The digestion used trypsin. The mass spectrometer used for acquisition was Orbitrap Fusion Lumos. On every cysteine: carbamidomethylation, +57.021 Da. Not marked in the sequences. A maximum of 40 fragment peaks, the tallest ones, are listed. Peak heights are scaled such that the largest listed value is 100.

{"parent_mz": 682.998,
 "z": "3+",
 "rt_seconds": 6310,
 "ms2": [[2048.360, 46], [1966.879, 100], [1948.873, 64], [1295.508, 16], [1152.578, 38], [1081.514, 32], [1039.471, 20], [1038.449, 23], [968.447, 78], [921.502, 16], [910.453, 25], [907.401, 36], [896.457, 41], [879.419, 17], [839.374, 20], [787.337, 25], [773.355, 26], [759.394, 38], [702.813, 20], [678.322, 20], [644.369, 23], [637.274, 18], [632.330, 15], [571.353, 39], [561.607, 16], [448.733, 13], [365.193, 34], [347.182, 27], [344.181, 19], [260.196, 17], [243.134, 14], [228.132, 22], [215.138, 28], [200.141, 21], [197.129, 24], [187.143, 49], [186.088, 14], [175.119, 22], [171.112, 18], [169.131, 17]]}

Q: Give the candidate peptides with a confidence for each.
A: NLHHFEEMLHDAANQLK
Estimated probability: 0.99

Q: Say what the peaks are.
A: 200.141 (a(2)), 228.132 (b(2)), 260.196 (y(2)), 347.182 (b(3)-H2O), 365.193 (b(3)), 448.733 (y(8)++), 644.369 (y(6)), 759.394 (y(7)), 773.355 (b(13)++), 879.419 (y(8)-NH3), 896.457 (y(8)), 907.401 (b(7)), 1038.449 (b(8))

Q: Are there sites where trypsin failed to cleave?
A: Zero.